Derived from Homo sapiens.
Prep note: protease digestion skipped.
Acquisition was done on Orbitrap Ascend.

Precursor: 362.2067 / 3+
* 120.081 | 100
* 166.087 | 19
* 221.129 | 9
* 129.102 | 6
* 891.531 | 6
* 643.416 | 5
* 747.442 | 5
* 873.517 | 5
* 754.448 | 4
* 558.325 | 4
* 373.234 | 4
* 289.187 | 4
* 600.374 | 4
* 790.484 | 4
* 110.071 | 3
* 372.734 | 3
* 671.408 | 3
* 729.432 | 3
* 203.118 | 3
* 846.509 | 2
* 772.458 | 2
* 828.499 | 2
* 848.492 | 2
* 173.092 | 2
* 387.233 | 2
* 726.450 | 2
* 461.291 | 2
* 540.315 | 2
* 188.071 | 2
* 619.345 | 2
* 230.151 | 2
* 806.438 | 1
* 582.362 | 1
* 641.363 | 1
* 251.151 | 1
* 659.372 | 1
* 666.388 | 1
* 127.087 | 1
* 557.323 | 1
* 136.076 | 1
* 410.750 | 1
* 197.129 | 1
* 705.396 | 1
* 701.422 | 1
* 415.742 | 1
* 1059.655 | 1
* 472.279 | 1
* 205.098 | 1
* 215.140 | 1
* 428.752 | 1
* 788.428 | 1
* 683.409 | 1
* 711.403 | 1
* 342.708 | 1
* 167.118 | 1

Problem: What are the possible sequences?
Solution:
1. ATKKEITFF	99%

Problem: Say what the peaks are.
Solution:
ion	m/z
y1	166.087
b2	173.092
b5	558.325
b6	671.408
b7	772.458
b5-H2O	540.315
b7-H2O	754.448
a6	643.416
internal IT-H2O	197.129
internal IT	215.140
internal TK	230.151
internal KEIT	472.279
F immonium	120.081

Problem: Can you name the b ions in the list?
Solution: b2, b5, b6 and b7.

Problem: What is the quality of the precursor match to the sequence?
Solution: The calculated m/z is 362.2061, so the error is +1.7 ppm.